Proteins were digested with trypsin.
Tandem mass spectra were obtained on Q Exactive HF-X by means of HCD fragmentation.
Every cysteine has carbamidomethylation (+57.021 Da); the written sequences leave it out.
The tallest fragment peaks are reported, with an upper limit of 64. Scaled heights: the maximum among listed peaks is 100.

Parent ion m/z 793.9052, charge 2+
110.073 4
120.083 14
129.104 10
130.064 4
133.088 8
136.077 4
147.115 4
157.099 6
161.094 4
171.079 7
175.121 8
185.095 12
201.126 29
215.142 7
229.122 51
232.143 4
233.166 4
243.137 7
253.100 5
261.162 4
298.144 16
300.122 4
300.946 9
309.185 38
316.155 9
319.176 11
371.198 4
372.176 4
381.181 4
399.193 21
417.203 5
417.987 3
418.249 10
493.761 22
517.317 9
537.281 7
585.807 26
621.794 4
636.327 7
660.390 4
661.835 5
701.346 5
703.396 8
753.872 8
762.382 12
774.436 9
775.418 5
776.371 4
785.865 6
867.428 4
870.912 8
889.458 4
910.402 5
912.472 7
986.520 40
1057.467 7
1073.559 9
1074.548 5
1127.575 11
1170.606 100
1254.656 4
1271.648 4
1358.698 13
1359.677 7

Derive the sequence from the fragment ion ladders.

The precursor's neutral mass is 1585.796 Da, given m/z 793.9052 and charge 2+.

The y ions, taken from the C-terminus, build up from water plus a proton (19.018):
y1 175.121: +156.103 = R
y2 232.143: +57.022 = G
y3 319.176: +87.033 = S
y4 418.249: +99.073 = V
y5 517.317: +99.068 = V
y6 703.396: +186.079 = W
y7 774.436: +71.040 = A
y8 889.458: +115.022 = D
y9 986.520: +97.062 = P
y10 1073.559: +87.039 = S
y11 1170.606: +97.047 = P
y12 1271.648: +101.042 = T
y13 1358.698: +87.050 = S
Delta (MH+ - last y): 228.11 = a mass that would fit D + L/I, or E + V, or M + P, or N + N

Start at 1.007 (a proton) and follow the b series from the N-terminus:
b2 229.122: +228.115 = a mass that would fit D + L/I, or E + V
b3 316.155: +87.033 = S
b4 417.203: +101.048 = T

What the steps support is <gap 228.115>STPSPDAWVVSGR; they leave the rest open.

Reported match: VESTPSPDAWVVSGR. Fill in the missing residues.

VE accounts for the 228.115 gap (calc. 228.111).
The whole peptide comes to 1585.774 Da, against 1585.796 measured.

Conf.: high
What each peak is:
157.099 → internal PS-CO
175.121 → y_1+
185.095 → internal PS
201.126 → a_2+
229.122 → b_2+
232.143 → y_2+
298.144 → b_3-H2O+
300.122 → internal SPD
316.155 → b_3+
319.176 → y_3+
399.193 → b_4-H2O+
417.203 → b_4+
418.249 → y_4+
493.761 → y_9++
517.317 → y_5+
537.281 → y_10++
585.807 → y_11++
636.327 → y_12++
703.396 → y_6+
774.436 → y_7+
889.458 → y_8+
986.520 → y_9+
1073.559 → y_10+
1170.606 → y_11+
1271.648 → y_12+
1358.698 → y_13+